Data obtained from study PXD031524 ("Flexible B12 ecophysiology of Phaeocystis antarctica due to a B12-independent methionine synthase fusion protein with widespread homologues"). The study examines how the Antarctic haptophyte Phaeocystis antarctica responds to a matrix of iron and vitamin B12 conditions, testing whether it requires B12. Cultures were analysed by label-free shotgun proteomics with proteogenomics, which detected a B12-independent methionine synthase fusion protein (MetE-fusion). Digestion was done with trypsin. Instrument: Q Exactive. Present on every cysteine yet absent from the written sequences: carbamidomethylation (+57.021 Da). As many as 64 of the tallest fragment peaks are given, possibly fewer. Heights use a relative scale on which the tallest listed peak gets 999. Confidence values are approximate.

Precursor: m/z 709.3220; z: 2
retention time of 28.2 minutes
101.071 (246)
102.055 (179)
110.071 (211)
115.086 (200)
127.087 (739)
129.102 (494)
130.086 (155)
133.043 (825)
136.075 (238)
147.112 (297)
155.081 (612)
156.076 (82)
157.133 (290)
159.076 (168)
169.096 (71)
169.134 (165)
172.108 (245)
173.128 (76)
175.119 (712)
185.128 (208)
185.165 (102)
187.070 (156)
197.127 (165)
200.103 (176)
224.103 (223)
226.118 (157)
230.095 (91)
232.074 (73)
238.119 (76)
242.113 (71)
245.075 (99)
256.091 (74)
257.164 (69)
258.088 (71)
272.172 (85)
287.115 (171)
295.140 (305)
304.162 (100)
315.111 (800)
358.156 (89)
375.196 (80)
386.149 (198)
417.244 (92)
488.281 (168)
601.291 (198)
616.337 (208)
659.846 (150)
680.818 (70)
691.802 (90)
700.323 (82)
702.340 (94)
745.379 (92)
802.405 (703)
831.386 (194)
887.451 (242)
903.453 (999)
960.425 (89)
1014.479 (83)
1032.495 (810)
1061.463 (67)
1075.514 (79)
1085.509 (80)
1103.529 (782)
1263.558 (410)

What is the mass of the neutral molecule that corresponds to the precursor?
The neutral mass is 1416.629 Da, from (m/z − 1.00728) × 2.

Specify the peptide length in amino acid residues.
Peptide length = 13 residues.

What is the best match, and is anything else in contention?
#1 GPCAETGEQALER	firm

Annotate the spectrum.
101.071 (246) Imm-Q
102.055 (179) Imm-E
110.071 (211) ?
115.086 (200) ?
127.087 (739) a2
129.102 (494) ?
130.086 (155) ?
133.043 (825) Imm-C(cam)
136.075 (238) ?
147.112 (297) ?
155.081 (612) b2
156.076 (82) ?
157.133 (290) internal AL-CO
159.076 (168) internal TG
169.096 (71) ?
169.134 (165) ?
172.108 (245) internal QA-CO
173.128 (76) ?
175.119 (712) y1
185.128 (208) internal AL
185.165 (102) ?
187.070 (156) internal GE
197.127 (165) ?
200.103 (176) internal QA
224.103 (223) ?
226.118 (157) ?
230.095 (91) internal PC-CO
232.074 (73) internal CA
238.119 (76) ?
242.113 (71) ?
245.075 (99) ?
256.091 (74) ?
257.164 (69) ?
258.088 (71) internal PC
272.172 (85) ?
287.115 (171) a3
295.140 (305) ?
304.162 (100) y2
315.111 (800) b3
358.156 (89) a4
375.196 (80) ?
386.149 (198) b4
417.244 (92) y3
488.281 (168) y4
601.291 (198) ?
616.337 (208) y5
659.846 (150) ?
680.818 (70) y12++
691.802 (90) ?
700.323 (82) precursor-H2O++
702.340 (94) ?
745.379 (92) y6
802.405 (703) y7
831.386 (194) ?
887.451 (242) ?
903.453 (999) y8
960.425 (89) ?
1014.479 (83) y9-H2O
1032.495 (810) y9
1061.463 (67) ?
1075.514 (79) ?
1085.509 (80) y10-H2O
1103.529 (782) y10
1263.558 (410) y11
Another precursor seems to contribute: EDLTEETPEAER (2+), giving 245.075 (b2) | 375.196 (y3) | 601.291 (y5) | 702.340 (y6) | 831.386 (y7) | 960.425 (y8)